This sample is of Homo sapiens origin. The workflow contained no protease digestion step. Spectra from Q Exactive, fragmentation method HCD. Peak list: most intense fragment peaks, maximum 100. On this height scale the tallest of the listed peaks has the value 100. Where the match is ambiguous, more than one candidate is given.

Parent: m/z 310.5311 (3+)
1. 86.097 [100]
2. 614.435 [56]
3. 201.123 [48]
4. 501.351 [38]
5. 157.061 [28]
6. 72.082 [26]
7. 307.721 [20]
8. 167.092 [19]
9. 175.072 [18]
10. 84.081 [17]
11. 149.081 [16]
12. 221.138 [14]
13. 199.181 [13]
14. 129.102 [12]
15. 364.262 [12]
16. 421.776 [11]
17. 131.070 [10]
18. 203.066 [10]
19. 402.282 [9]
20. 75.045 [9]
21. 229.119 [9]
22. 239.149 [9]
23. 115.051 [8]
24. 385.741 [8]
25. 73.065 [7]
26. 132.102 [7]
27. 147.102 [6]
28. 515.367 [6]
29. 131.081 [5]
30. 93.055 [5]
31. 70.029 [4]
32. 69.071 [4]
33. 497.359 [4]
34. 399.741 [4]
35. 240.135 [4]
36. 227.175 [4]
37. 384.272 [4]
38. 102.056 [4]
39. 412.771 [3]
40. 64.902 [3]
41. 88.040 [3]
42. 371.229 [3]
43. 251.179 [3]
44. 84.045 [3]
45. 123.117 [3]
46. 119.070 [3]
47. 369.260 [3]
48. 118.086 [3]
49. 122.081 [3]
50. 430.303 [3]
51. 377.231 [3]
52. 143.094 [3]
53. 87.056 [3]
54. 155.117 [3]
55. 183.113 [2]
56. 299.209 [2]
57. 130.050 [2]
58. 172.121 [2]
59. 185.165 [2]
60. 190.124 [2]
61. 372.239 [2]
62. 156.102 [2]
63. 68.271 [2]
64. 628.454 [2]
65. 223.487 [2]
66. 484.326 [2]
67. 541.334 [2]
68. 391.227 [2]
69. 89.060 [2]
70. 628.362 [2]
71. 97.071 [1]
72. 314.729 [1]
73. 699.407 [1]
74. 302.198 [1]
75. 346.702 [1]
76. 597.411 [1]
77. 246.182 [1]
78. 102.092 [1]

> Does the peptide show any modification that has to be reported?
No.

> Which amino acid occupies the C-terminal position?
V (valine).

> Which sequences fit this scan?
SDILVRKV - confident, 99%

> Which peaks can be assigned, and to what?
y1	118.09
y2	246.18
y3	402.28
y4	501.35
y4 2+	251.18
y5	614.44
y5 2+	307.72
y6 2+	364.26
y7 2+	421.78
b2	203.07
y3-H2O	384.27
y4-NH3	484.33
y5-NH3	597.41
y5-NH3 2+	299.21
y7-H2O 2+	412.77
a2	175.07
int(IL-CO)	199.18
int(DI-CO)	201.12
int(IL)	227.18
int(DI)	229.12
int(LVR)	369.26
int(LVRK)	497.36
imm. V	72.08
imm. K-NH3	84.08
imm. L/I	86.10
imm. D	88.04

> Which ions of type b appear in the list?
b2.

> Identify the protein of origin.
Coiled-coil domain-containing protein 82 (CCDC82, Q8N4S0), residues 198 to 205.